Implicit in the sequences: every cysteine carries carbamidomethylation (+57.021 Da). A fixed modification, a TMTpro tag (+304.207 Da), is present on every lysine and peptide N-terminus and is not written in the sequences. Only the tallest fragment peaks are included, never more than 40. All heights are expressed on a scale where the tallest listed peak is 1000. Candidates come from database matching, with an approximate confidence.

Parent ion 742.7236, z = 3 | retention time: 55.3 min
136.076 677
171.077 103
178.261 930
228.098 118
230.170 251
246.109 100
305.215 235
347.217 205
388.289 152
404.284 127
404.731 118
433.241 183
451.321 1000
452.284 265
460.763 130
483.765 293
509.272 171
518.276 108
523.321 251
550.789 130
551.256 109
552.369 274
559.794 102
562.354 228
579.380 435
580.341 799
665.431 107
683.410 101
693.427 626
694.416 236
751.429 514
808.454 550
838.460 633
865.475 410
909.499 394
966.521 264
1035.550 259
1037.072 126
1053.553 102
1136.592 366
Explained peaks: {"136.076": "Imm-Y", "228.098": "int GTS-H2O", "246.109": "int GTS", "305.215": "intact tag", "451.321": "y1", "452.284": "b1", "523.321": "b2", "562.354": "y2-NH3", "579.380": "y2", "580.341": "b3", "665.431": "a4", "693.427": "b4", "751.429": "y4", "808.454": "b5", "838.460": "y5", "865.475": "b6", "909.499": "y6", "966.521": "b7", "1035.550": "b8-H2O", "1053.553": "b8", "1136.592": "b9-H2O"}
Interpretation: FAGIDGTSTYASGDQK, near certain, 99%
PTMs: only the fixed ones
Monoisotopic mass: 2225.1461 Da
Share of listed intensity explained: 68%
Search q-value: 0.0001
Protein: Transforming growth factor beta-2 proprotein (Tgfb2, P27090)
Position in protein: 250-265
Organism: Mus musculus

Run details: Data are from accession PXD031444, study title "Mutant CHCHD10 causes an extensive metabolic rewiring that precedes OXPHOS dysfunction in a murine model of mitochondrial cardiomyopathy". Sample: Mus musculus. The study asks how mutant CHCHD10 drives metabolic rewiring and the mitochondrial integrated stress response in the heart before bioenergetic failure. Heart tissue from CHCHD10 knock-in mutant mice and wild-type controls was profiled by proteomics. Sample conditions: material: heart. Digestion was done with trypsin. Instrument: Orbitrap Fusion Lumos, HCD.